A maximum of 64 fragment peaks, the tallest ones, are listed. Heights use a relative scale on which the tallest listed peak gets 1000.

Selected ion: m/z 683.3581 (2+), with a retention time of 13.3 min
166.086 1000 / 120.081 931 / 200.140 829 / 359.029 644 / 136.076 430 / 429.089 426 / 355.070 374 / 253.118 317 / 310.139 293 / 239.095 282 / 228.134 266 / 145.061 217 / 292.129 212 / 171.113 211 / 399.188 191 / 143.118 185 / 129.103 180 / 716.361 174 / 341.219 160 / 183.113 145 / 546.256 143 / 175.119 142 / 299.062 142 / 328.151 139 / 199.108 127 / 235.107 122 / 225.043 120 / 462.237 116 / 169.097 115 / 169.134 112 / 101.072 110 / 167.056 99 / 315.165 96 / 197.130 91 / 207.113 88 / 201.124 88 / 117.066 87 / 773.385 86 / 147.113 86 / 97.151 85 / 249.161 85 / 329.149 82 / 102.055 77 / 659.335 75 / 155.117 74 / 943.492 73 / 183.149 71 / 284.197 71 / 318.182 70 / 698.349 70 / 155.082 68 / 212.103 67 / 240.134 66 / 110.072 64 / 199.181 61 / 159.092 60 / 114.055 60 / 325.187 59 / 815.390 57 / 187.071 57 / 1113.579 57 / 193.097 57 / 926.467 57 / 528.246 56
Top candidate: NLPTEAFLGIGSF - high, 99%
Mods: none | Monoisotopic mass: 1364.6976 Da | Error: +2.9 ppm | Explained intensity: 47% | Backbone bonds with an ion: 7 of 12 | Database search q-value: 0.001 | From protein: Apolipophorins (Q9U943) | Precursor neutral mass: 1364.702 Da | Specificity: one end was not made by the enzyme
Interpreted peaks: 166.086 [y1]; 253.118 [y2]; 310.139 [y3]; 228.134 [b2]; 325.187 [b3]; 773.385 [b7]; 943.492 [b9]; 235.107 [y2-H2O]; 292.129 [y3-H2O]; 462.237 [y5-H2O]; 926.467 [b9-NH3]; 200.140 [a2]; 284.197 [LGI internal]; 315.165 [GIGS internal]; 318.182 [FLG internal]; 328.151 [PTE internal]; 341.219 [LGIG internal]; 399.188 [PTEA internal]; 546.256 [PTEAF internal]; 102.055 [immonium E]; 120.081 [immonium F]

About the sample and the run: Sample conditions: material: dried whole insect powder. The proteins were cleaved with trypsin. Instrument | Q Exactive HF.